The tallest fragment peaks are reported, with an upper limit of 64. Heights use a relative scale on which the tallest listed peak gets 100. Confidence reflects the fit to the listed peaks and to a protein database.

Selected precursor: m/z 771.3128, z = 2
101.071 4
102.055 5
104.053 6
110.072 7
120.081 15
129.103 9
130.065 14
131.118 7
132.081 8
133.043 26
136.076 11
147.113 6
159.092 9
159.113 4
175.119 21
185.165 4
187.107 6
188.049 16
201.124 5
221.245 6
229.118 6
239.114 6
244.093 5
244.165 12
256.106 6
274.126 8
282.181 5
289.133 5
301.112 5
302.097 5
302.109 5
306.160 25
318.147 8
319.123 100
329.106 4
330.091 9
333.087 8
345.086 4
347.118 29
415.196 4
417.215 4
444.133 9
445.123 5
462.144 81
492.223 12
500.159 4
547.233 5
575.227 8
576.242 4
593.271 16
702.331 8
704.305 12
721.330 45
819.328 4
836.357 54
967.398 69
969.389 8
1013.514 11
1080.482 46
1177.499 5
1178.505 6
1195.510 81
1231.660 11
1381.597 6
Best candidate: C(cam)WDLMDQTGEMR
Probability: 99%
Mods: carbamidomethylation on C1
Chemical formula: C62H96N18O22S3
Monoisotopic mass: 1540.6109 Da
Precursor error: +0.1 ppm
Intensity explained: 75%
Source protein: Glycine N-acyltransferase (GLYAT, Q6IB77)
Residues whose order the peaks leave open: G9-E10
Interpreted peaks: y1 (175.119), y2 (306.160), y4 (492.223), y5 (593.271), y6 (721.330), y7 (836.357), y8 (967.398), y9 (1080.482), y10 (1195.510), y11 (1381.597), b2 (347.118), b3 (462.144), b4 (575.227), y2-NH3 (289.133), y5-NH3 (576.242), y6-NH3 (704.305), y7-NH3 (819.328), y10-H2O (1177.499), b2-H2O (329.106), b3-H2O (444.133), a1 (133.043), a2 (319.123), a4 (547.233), internal-DL-CO (201.124), internal-DL (229.118), internal-DQ (244.093), internal-WDL (415.196), imm(Q) (101.071), imm(E) (102.055), imm(M) (104.053), imm(W) (159.092), y10-H2O M+1 (1178.505)

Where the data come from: The material is from Homo sapiens. Sample conditions: material: liver tissue; method: LC-MS/MS, Q Exactive HF. Fragmentation method: HCD.